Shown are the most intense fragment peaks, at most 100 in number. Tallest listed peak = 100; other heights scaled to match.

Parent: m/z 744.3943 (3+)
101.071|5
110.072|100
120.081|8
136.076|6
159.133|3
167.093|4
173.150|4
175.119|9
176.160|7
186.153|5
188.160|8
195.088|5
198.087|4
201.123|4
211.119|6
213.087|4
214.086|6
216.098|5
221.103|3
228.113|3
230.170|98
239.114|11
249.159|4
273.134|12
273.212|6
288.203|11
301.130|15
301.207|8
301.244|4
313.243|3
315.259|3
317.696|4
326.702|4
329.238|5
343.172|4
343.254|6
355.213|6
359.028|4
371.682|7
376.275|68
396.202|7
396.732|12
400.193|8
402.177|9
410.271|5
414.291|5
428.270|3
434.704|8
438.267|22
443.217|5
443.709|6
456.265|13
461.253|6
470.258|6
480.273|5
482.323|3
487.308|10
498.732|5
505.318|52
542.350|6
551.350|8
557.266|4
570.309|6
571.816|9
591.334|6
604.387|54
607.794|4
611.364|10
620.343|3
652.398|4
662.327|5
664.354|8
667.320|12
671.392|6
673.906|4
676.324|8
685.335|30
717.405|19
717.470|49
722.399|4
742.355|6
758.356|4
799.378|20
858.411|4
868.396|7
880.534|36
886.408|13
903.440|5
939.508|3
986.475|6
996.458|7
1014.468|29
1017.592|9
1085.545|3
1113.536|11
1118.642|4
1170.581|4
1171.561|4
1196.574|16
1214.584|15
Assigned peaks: 376.275 y1 +K(tmt), 505.318 y2 +E, 604.387 y3 +V, 717.470 y4 +I, 880.534 y5 +Y, 1017.592 y6 +H, 1118.642 y7 +T, 456.265 b2 +(tmt)-PE, 570.309 b3 +N, 685.335 b4 +D, 742.355 b5 +G, 799.378 b6 +G, 886.408 b7 +S, 1014.468 b8 +Q, 1113.536 b9 +V, 1214.584 b10 +T, 676.324 b11++ +H, 487.308 y2-H2O, 667.320 b4-H2O, 868.396 b7-H2O, 996.458 b8-H2O, 1196.574 b10-H2O, 428.270 a2, 858.411 a7, 986.475 a8, 1085.545 a9, 198.087 int. SQ-H2O, 201.123 int. VT, 211.119 int. TH-CO, 216.098 int. SQ, 221.103 int. TH-H2O, 239.114 int. TH, 273.134 int. HY-CO, 301.130 int. HY, 402.177 int. THY, 101.071 immonium Q, 110.072 immonium H, 136.076 immonium Y, 230.170 intact tag
Peptide: (tmt)-PENDGGSQVTHYIVEK(tmt)
Reliability: secure
Modified residues: a TMT 6/10/11-plex tag on the N-terminus and a TMT 6/10/11-plex tag on K16; Elemental formula: C92[13C]8H157N23[15N]2O32; Monoisotopic mass: 2230.1636 Da; Error: -1.1 ppm; Backbone bonds with an ion: 14 of 15; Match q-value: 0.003; Protein: Titin (Ttn, A2ASS6); Taxon: Mus musculus; Neutral mass: 2230.161 Da; Termini: one end was not made by the enzyme; Stretches of unproven order: P1-E2

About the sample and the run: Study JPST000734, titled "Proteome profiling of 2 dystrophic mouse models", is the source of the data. Taxonomy: Mus musculus. Conditions of this sample: strain: C57BL/6 background; material: tibialis anterior muscle; health: mixed: healthy and Duchenne muscular dystrophy models; multiplexed genotypes: wild type, mdx, mdx52 (3 mice each); fraction: IEF fraction 59. For digestion, trypsin was used. Note that the data were acquired on Q Exactive with HCD fragmentation.